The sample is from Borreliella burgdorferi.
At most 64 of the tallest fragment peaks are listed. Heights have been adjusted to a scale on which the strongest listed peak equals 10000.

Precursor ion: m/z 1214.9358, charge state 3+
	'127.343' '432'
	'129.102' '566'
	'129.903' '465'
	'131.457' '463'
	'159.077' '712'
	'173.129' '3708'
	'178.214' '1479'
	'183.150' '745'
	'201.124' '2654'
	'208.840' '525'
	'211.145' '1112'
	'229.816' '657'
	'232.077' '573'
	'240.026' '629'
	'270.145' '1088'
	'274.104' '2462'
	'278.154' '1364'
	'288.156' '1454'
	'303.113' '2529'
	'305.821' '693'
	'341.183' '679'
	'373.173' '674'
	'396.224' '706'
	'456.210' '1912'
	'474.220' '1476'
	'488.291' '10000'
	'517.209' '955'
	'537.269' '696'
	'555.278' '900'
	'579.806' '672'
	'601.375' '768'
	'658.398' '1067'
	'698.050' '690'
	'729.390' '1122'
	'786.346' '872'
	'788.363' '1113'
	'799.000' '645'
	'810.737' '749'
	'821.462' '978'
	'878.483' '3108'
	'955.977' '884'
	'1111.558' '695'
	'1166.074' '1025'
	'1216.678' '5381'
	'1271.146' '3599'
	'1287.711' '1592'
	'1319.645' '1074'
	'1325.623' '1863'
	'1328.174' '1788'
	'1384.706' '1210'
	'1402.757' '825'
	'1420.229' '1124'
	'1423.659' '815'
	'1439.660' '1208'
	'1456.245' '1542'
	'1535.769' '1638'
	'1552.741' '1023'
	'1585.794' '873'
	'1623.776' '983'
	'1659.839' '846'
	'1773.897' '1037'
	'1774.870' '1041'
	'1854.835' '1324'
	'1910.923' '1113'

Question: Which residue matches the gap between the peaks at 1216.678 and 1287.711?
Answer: Here the gap is 71.033, a match for alanine (A) with its residue mass of 71.037.

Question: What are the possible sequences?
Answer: SISADVC(+57.02)AAINPLFSSVHDEQNAPQLGYGIPIMK 99%

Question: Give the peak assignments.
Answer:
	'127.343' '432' unknown
	'129.102' '566' y1-H2O
	'129.903' '465' unknown
	'131.457' '463' unknown
	'159.077' '712' internal SA
	'173.129' '3708' a2
	'178.214' '1479' unknown
	'183.150' '745' internal PL-CO
	'201.124' '2654' b2
	'208.840' '525' unknown
	'211.145' '1112' internal PL
	'229.816' '657' unknown
	'232.077' '573' internal C(+57.02)A
	'240.026' '629' unknown
	'270.145' '1088' b3-H2O
	'274.104' '2462' internal SAD
	'278.154' '1364' y2
	'288.156' '1454' b3
	'303.113' '2529' internal C(+57.02)AA
	'305.821' '693' unknown
	'341.183' '679' b4-H2O
	'373.173' '674' internal SADV
	'396.224' '706' internal AINP
	'456.210' '1912' b5-H2O
	'474.220' '1476' b5
	'488.291' '10000' y4
	'517.209' '955' unknown
	'537.269' '696' unknown
	'555.278' '900' b6-H2O
	'579.806' '672' unknown
	'601.375' '768' y5
	'658.398' '1067' y6
	'698.050' '690' unknown
	'729.390' '1122' unknown
	'786.346' '872' b8-H2O
	'788.363' '1113' unknown
	'799.000' '645' unknown
	'810.737' '749' unknown
	'821.462' '978' y7
	'878.483' '3108' y8
	'955.977' '884' y17++
	'1111.558' '695' unknown
	'1166.074' '1025' y21++
	'1216.678' '5381' y11
	'1271.146' '3599' y23++
	'1287.711' '1592' y12
	'1319.645' '1074' y24-NH3++
	'1325.623' '1863' unknown
	'1328.174' '1788' y24++
	'1384.706' '1210' y25++
	'1402.757' '825' unknown
	'1420.229' '1124' y26++
	'1423.659' '815' unknown
	'1439.660' '1208' unknown
	'1456.245' '1542' unknown
	'1535.769' '1638' y28++
	'1552.741' '1023' unknown
	'1585.794' '873' unknown
	'1623.776' '983' unknown
	'1659.839' '846' unknown
	'1773.897' '1037' y16
	'1774.870' '1041' unknown
	'1854.835' '1324' unknown
	'1910.923' '1113' unknown

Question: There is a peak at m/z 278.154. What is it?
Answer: m/z 278.154 = y2; the last 2 residues (MK), charge 1+.

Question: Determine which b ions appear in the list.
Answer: b2, b3 and b5.

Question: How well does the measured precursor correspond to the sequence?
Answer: The deviation from the calculated m/z of 1214.9359 is -0.1 ppm.